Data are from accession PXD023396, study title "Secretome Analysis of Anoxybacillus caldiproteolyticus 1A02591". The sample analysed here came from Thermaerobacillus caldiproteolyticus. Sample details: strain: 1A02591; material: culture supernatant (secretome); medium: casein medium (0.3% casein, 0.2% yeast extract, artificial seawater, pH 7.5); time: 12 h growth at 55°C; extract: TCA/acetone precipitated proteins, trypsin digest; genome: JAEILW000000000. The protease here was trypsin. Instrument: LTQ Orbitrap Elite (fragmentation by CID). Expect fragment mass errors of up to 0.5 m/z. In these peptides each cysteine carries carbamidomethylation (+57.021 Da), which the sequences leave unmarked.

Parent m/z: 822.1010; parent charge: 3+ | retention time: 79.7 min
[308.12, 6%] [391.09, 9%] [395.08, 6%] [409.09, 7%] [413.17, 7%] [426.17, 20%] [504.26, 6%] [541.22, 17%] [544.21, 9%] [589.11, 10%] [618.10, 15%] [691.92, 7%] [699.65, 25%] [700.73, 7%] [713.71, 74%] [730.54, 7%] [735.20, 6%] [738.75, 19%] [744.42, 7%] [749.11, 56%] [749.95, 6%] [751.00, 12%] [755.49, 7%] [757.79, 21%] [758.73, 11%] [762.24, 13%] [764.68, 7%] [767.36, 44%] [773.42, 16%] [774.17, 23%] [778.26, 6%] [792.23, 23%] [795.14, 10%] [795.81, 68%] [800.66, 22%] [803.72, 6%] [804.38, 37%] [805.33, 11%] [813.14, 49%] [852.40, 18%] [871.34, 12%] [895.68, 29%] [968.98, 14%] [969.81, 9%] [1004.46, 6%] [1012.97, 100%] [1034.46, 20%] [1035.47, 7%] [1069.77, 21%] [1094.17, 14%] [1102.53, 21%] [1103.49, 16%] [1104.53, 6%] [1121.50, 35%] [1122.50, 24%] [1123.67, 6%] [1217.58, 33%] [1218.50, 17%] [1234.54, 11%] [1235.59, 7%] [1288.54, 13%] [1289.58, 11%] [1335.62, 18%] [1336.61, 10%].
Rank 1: VDIISM(ox)SLGGPSDVPELHQAVKR 90%
Modifications: oxidation on M6 | Elemental formula: C106H178N30O35S | Precursor error: +0.8 ppm | Share of listed intensity explained: 31% | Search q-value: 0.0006 | Organism: Thermaerobacillus caldiproteolyticus | Order not shown by the fragments: V1-D2, S12-D13, V14-R23
What each peak is: [(544.21, "b_11(2+)"), (589.11, "y_10(2+)"), (738.75, "y_13(2+)"), (744.42, "b_7-18"), (751.00, "y_21(3+)"), (762.24, "b_7"), (767.36, "y_14(2+)"), (795.81, "y_15(2+)"), (852.40, "y_16(2+)"), (895.68, "y_17(2+)"), (968.98, "y_18(2+)"), (1012.97, "y_19(2+)"), (1288.54, "b_13"), (1289.58, "b_13+i")]